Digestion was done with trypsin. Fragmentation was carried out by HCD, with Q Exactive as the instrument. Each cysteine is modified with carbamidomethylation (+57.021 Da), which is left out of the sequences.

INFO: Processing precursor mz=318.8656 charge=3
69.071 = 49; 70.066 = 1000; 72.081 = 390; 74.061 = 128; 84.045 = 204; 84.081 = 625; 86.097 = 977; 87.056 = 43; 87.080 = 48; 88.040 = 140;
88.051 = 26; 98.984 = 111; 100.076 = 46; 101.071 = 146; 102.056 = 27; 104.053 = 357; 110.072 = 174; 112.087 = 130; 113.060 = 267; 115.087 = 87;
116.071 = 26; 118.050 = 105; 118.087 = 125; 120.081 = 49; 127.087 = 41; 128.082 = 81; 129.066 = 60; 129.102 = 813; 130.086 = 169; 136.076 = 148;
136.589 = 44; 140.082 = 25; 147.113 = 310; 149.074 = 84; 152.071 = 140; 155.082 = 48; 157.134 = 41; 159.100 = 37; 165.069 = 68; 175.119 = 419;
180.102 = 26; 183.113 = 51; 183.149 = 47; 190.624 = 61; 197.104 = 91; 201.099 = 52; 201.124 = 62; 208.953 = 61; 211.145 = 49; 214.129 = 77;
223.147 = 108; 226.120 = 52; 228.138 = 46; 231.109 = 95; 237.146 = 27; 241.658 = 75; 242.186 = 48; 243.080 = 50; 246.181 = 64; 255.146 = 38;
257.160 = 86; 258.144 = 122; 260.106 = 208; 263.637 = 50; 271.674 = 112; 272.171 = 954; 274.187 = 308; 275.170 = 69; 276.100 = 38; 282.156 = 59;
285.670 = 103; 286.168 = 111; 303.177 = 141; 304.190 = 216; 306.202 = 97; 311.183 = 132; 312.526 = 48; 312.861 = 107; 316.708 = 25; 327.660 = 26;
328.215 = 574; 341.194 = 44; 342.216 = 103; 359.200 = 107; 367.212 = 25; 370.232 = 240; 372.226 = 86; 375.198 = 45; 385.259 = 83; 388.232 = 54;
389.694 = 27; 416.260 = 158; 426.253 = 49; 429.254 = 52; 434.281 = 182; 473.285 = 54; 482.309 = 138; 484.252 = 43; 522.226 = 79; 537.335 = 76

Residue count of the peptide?
Peptide length = 8 residues.

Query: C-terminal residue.
Arginine (R)

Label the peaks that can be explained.
y1 175.119 | y2 272.171 | y2^2 136.589 | y3 385.259 | y4 482.309 | y4^2 241.658 | y6^2 370.232 | y7^2 434.281 | b4 473.285 | b4^2 237.146 | b5^2 285.670 | b6^2 342.216 | y2-NH3 255.146 | b4-H2O^2 228.138 | precursor-H2O^3 312.861 | Imm-P 70.066 | Imm-T 74.061 | Imm-K-NH3 84.081 | Imm-L/I 86.097 | Imm-R-NH3 112.087

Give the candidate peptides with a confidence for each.
* SKRTPLPR | 0.99